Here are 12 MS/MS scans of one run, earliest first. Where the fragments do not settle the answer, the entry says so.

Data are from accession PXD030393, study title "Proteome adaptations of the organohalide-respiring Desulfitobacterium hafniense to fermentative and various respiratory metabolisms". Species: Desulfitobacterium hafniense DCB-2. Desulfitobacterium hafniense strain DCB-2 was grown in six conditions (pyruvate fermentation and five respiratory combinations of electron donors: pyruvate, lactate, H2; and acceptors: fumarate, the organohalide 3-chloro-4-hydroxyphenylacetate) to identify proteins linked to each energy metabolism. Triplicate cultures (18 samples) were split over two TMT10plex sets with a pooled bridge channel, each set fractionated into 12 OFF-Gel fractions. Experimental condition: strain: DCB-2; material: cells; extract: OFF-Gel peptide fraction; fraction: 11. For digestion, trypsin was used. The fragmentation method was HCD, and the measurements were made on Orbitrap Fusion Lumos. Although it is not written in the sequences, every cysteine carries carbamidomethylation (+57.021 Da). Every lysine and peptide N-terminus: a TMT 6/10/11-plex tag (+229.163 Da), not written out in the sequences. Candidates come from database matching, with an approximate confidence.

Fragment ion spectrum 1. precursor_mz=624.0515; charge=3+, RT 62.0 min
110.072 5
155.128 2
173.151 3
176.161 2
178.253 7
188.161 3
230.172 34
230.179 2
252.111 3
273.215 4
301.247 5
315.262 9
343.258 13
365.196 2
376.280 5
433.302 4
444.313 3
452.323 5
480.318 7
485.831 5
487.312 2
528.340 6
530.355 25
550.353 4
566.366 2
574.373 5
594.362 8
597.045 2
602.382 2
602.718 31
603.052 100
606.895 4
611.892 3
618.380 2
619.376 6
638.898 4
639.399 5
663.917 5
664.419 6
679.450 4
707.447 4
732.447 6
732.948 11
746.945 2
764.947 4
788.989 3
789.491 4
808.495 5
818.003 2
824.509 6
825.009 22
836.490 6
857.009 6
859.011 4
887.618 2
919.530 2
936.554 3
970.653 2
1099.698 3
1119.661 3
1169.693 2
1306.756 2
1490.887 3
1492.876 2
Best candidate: LHNIEM[Oxidation]KPGK
Est. probability: 0.99
PTMs: oxidation on M6
Precursor mass error: +11.3 ppm
Share of listed intensity explained: 42%
Protein match: Large ribosomal subunit protein uL2 (rplB, B8G1W9)
Species: Desulfitobacterium hafniense
Precursor neutral mass: 1869.133 Da
Residues the ladder does not order: none
Matched peaks:
110.072,imm. H
230.172,whole tag
315.262,a1
343.258,b1
365.196,int. HNI
376.280,y1
433.302,y2
444.313,y4^2+
452.323,a2
480.318,b2
530.355,y3
566.366,a3
594.362,b3
602.718,parent-CH4SO^3+
606.895,y7-CH4SO^2+
618.380,parent-NH3^3+
638.898,y7^2+
639.399,y7^2+ iso1
679.450,a4
707.447,b4
808.495,a5
836.490,b5
887.618,y4
919.530,b6-CH4SO
970.653,y5-CH4SO
1099.698,y6-CH4SO

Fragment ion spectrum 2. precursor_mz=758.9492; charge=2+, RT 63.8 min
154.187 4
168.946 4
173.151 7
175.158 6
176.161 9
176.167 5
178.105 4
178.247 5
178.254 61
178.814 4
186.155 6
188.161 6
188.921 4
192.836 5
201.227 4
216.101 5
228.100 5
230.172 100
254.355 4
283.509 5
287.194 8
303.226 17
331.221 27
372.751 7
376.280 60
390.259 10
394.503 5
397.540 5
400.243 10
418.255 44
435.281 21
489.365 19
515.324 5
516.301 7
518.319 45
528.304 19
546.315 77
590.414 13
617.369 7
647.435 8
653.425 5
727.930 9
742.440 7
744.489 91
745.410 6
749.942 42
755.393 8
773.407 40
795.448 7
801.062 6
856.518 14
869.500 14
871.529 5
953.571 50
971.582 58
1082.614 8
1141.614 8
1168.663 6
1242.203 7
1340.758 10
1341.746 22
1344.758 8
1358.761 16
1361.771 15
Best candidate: TSQP[Oxidation]NPGTLK
Est. probability: 0.75
Lower-ranked matches: other - 0.25
Precursor neutral mass: 1515.884 Da
Matched peaks:
216.101,int. SQ
228.100,int. P[Oxidation]N
230.172,whole tag
303.226,a1
331.221,b1
372.751,y5^2+
376.280,y1
390.259,a2
400.243,b2-H2O
418.255,b2
489.365,y2
518.319,a3
528.304,b3-H2O
546.315,b3
590.414,y3
647.435,y4
744.489,y5
745.410,a5
749.942,parent-H2O^2+
755.393,b5-H2O
773.407,b5
953.571,y7-H2O
971.582,y7
1082.614,y8-NH3
1141.614,b9
1168.663,y9-H2O

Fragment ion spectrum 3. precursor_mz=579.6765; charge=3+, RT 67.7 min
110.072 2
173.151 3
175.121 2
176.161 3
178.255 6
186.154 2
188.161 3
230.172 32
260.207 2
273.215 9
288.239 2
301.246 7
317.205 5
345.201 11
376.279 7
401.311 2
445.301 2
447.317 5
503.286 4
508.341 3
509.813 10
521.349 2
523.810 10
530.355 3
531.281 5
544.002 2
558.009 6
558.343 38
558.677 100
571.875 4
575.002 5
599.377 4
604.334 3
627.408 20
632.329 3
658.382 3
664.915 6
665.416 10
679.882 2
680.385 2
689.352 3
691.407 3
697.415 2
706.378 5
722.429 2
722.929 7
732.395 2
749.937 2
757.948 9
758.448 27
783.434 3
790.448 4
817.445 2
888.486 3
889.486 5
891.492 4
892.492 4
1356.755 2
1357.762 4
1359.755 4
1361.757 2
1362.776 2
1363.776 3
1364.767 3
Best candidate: DWTGKPM[Oxidation]AK
Est. probability: 0.85
Lower-ranked matches: DWTGKP[Oxidation]MAK - 0.05
The peaks do not settle the modification site.
PTMs: oxidation on M7
Precursor mass error: +10.2 ppm
Share of listed intensity explained: 33%
Protein match: Radical SAM domain protein (Dhaf_3861, B8FS89)
Species: Desulfitobacterium hafniense
Precursor neutral mass: 1736.008 Da
Residues the ladder does not order: P6-M7
Matched peaks (first sequence):
230.172,whole tag
317.205,a1
345.201,b1
376.279,y1
447.317,y2
503.286,a2
523.810,b5^2+
530.355,y3-CH4SO
531.281,b2
558.343,parent-CH4SO^3+
604.334,a3
627.408,y4-CH4SO
632.329,b3
689.352,b4
691.407,y4

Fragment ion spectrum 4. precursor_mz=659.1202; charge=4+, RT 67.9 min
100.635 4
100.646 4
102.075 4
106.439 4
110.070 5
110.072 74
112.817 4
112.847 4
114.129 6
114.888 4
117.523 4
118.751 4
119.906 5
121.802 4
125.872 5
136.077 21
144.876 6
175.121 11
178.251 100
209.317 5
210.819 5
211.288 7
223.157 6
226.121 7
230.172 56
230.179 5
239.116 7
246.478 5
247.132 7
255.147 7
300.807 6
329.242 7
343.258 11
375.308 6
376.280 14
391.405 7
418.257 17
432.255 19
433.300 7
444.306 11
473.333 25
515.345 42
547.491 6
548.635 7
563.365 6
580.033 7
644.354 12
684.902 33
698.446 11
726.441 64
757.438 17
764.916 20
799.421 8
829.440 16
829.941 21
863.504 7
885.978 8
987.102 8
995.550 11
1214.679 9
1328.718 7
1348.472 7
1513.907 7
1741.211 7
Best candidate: LTAPNHIECP[Oxidation]QCHKPK
Est. probability: 0.40
Lower-ranked matches: LTAPNHIECPQCH[Oxidation]KPK - 0.35; other - 0.25
The peaks do not settle the modification site.
Precursor neutral mass: 2632.452 Da
Matched peaks (first sequence):
110.072,imm. H
230.172,whole tag
343.258,b1
376.280,y1
432.255,b6^2+
444.306,b2
473.333,y2
515.345,b3
684.902,y7^2+
698.446,a5
726.441,b5
764.916,y8^2+
829.440,y9^2+
829.941,y9^2+ iso1
863.504,b6
885.978,y10^2+

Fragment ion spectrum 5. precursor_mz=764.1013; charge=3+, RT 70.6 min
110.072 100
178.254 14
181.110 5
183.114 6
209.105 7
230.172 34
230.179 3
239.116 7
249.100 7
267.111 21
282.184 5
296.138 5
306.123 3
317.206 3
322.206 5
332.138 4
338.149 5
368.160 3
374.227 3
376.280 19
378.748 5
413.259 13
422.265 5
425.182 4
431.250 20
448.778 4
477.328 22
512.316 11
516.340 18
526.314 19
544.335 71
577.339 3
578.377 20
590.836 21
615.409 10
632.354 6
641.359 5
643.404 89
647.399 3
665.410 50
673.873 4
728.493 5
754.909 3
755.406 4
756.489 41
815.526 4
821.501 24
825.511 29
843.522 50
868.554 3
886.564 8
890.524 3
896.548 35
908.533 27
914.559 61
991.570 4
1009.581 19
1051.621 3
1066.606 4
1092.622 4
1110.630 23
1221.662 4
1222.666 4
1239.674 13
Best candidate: SGGIVISAHETTSGVSTTK
Est. probability: 0.99
PTMs: only the fixed ones
Precursor mass error: +10.4 ppm
Share of listed intensity explained: 91%
Protein match: Putative cell wall binding repeat 2-containing protein (Dhaf_4483, B8FWI6)
Species: Desulfitobacterium hafniense
Precursor neutral mass: 2289.282 Da
Residues the ladder does not order: G14-V15
Matched peaks:
110.072,imm. H
181.110,int. AH-CO
209.105,int. AH
230.172,whole tag
239.116,int. HE-CO
249.100,int. HE-H2O
267.111,int. HE
296.138,int. SAH
317.206,b1
338.149,int. AHE
368.160,int. HET
374.227,b2
376.280,y1
425.182,int. SAHE
431.250,b3
477.328,y2
516.340,a4
526.314,b9^2+
544.335,b4
578.377,y3
590.836,b10^2+
615.409,a5
632.354,b11-H2O^2+
641.359,b11^2+
643.404,b5
647.399,y4-H2O
665.410,y4
728.493,a6
754.909,b14-H2O^2+
755.406,b14-H2O^2+ iso1
756.489,b6
815.526,a7
821.501,y6
825.511,b7-H2O
843.522,b7
886.564,a8
890.524,y7-H2O
896.548,b8-H2O
908.533,y7
914.559,b8
991.570,y8-H2O
1009.581,y8
1051.621,b9
1092.622,y9-H2O
1110.630,y9
1221.662,y10-H2O
1222.666,y10-H2O iso1
1239.674,y10

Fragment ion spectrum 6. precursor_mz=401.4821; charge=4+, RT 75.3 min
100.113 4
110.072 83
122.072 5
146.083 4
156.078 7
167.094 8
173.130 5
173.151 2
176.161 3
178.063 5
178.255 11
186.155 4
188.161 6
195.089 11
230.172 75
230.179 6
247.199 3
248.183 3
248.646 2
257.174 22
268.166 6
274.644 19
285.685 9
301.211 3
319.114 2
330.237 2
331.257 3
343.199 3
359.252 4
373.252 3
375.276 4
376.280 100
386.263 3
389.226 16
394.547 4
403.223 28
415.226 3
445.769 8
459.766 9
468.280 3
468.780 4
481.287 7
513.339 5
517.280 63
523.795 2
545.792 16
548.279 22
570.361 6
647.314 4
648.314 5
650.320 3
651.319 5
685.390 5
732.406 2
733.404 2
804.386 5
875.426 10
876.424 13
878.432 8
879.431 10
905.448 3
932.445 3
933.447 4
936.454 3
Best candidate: IDFVVDDGHK
Est. probability: 0.55
Lower-ranked matches: other - 0.45
Precursor neutral mass: 1601.899 Da
Matched peaks:
110.072,imm. H
230.172,whole tag
257.174,y2^2+
285.685,y3^2+
343.199,y4^2+
359.252,y1-NH3
376.280,y1
513.339,y2
570.361,y3
685.390,y4

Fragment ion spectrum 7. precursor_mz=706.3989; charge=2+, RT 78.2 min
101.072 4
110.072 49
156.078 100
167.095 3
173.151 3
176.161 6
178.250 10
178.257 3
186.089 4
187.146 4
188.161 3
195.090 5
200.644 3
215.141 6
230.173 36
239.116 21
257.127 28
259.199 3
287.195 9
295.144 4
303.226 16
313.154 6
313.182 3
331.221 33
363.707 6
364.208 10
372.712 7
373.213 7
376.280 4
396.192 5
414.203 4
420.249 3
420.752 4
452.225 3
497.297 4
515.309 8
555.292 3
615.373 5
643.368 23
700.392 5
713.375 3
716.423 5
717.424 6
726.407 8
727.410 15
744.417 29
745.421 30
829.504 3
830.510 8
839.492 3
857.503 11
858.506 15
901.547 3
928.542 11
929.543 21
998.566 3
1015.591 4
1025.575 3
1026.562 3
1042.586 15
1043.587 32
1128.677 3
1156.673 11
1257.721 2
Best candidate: TPSQTLANLTH
Est. probability: 0.99
PTMs: only the fixed ones
Precursor mass error: +11.5 ppm
Share of listed intensity explained: 62%
Protein match: CO dehydrogenase/acetyl-CoA synthase delta subunit, TIM barrel (Dhaf_2796, B8FXA1)
Species: Desulfitobacterium hafniense
Precursor neutral mass: 1410.783 Da
Residues the ladder does not order: P2-S3
Matched peaks:
101.072,imm. Q
110.072,imm. H
156.078,y1
186.089,int. AN
187.146,int. TL-CO
215.141,int. TL
230.173,whole tag
239.116,y2-H2O
257.127,y2
295.144,int. PSQ-H2O
303.226,a1
313.154,int. PSQ
331.221,b1
414.203,int. PSQT
497.297,b3-H2O
515.309,b3
555.292,y5
615.373,a4
643.368,b4
716.423,a5
726.407,b5-H2O
744.417,b5
829.504,a6
839.492,b6-H2O
857.503,b6
928.542,b7
1042.586,b8

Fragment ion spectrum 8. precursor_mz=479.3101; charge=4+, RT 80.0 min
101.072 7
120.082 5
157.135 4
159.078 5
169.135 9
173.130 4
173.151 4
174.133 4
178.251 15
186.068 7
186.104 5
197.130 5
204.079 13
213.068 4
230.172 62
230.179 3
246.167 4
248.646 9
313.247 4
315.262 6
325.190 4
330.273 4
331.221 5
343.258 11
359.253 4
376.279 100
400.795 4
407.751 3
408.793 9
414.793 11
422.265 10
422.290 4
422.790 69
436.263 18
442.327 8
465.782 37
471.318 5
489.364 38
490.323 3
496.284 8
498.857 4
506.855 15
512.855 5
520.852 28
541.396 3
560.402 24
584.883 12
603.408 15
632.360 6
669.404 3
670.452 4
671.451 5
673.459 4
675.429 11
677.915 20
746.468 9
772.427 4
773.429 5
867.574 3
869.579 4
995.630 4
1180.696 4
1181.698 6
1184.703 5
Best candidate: IQKP[Oxidation]VQADALK
Est. probability: 0.70
Lower-ranked matches: other - 0.30
Precursor neutral mass: 1913.211 Da
Matched peaks:
101.072,imm. Q
230.172,whole tag
315.262,a1
343.258,b1
359.253,y1-NH3
376.279,y1
414.793,b3^2+
471.318,b2
489.364,y2
520.852,b5^2+
560.402,y3
584.883,b6^2+
669.404,b8-NH3^2+
675.429,y4
677.915,b8^2+
746.468,y5

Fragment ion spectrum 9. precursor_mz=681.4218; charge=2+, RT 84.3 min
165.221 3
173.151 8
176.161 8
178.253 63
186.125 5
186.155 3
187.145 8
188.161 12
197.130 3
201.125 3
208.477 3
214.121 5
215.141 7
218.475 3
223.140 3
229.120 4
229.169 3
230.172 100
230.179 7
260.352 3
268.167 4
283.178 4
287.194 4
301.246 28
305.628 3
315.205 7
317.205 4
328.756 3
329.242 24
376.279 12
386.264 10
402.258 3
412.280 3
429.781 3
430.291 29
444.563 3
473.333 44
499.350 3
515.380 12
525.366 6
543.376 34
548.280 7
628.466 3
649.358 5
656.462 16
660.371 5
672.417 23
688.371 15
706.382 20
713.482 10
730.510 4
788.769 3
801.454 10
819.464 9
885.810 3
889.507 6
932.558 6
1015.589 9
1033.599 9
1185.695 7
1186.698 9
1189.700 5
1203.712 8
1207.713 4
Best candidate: VTLIGCP[Oxidation]K
Est. probability: 0.60
Lower-ranked matches: other - 0.40
Precursor neutral mass: 1360.829 Da
Matched peaks:
230.172,whole tag
301.246,a1
329.242,b1
376.279,y1
412.280,b2-H2O
430.291,b2
515.380,a3
525.366,b3-H2O
543.376,b3
628.466,a4
649.358,y3
656.462,b4
672.417,parent-H2O^2+
688.371,y4-H2O
706.382,y4
713.482,b5
819.464,y5
932.558,y6
1015.589,y7-H2O
1033.599,y7

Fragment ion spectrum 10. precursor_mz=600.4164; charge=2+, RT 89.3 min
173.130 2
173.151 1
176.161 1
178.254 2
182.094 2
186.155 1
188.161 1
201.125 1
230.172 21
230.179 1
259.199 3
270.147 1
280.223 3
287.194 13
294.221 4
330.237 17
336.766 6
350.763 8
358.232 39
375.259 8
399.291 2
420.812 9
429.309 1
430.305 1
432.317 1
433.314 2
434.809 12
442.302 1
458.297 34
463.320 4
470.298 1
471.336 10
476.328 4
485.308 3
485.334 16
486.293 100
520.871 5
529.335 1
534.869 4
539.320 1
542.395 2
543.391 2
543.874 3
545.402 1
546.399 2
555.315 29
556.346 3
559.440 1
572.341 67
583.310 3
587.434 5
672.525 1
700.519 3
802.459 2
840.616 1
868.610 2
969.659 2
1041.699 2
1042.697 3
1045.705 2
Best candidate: KLPATVL
Est. probability: 0.30
Lower-ranked matches: other - 0.70
Precursor neutral mass: 1198.818 Da
Matched peaks:
230.172,whole tag
434.809,b4^2+
476.328,b5-H2O^2+
485.334,b5^2+
534.869,b6^2+
559.440,a1
587.434,b1
672.525,a2
700.519,b2
840.616,a4
868.610,b4
969.659,b5

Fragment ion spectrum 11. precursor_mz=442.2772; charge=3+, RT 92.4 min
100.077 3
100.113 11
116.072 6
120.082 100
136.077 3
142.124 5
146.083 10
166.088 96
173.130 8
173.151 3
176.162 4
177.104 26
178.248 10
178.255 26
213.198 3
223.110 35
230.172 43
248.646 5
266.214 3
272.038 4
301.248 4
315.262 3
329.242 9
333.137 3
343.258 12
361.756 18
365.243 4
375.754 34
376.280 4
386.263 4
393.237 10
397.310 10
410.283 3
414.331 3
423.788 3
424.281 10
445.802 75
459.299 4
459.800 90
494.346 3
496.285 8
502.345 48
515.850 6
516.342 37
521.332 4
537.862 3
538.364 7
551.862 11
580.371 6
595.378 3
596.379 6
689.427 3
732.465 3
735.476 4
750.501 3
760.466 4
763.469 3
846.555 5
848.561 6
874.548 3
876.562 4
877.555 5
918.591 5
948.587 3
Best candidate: YKPALAGF
Est. probability: 0.99
PTMs: only the fixed ones
Precursor mass error: +10.6 ppm
Share of listed intensity explained: 54%
Protein match: Urocanate reductase (Dhaf_4309, B8FUP4)
Species: Desulfitobacterium hafniense
Precursor neutral mass: 1323.810 Da
Residues the ladder does not order: none
Matched peaks:
120.082,imm. F
136.077,imm. Y
166.088,y1
223.110,y2
230.172,whole tag
365.243,a1
375.754,b2^2+
393.237,b1
424.281,b3^2+
459.800,b4^2+
516.342,b5^2+
551.862,b6^2+
580.371,b7^2+
750.501,b2
918.591,b4

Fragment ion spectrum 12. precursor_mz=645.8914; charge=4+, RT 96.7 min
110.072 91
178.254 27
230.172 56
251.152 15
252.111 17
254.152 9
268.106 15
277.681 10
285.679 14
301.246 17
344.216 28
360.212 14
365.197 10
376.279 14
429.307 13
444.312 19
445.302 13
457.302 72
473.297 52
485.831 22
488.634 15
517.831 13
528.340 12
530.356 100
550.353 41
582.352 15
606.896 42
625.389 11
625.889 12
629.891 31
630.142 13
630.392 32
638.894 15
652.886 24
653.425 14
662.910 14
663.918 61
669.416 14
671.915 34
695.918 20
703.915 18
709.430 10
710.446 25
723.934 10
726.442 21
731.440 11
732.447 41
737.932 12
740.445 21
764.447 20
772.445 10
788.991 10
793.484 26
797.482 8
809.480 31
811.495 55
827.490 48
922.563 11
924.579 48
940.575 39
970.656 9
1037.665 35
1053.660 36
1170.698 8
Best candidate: NIP[Oxidation]VGTLLHNIEM[Oxidation]KPGK
Est. probability: 0.50
Lower-ranked matches: NIPVGTLLH[Oxidation]NIEM[Oxidation]KPGK - 0.15; other - 0.35
The peaks do not settle the modification site.
Precursor neutral mass: 2579.536 Da
Matched peaks (first sequence):
110.072,imm. H
230.172,whole tag
251.152,int. LH
252.111,int. HN
344.216,b1
365.197,int. LHN
376.279,y1
429.307,a2
444.312,y4^2+
457.302,b2
485.831,y5-CH4SO^2+
517.831,y5^2+
530.356,y3
550.353,y6-CH4SO^2+
582.352,y6^2+
606.896,y7-CH4SO^2+
629.891,y7-H2O^2+
630.392,y7-H2O^2+ iso1
638.894,y7^2+
652.886,b10^2+
663.918,y8-CH4SO^2+
669.416,b4
695.918,y8^2+
709.430,b11^2+
726.442,b5
732.447,y9-CH4SO^2+
764.447,y9^2+
809.480,b6-H2O
827.490,b6
922.563,b7-H2O
940.575,b7
970.656,y5-CH4SO
1053.660,b8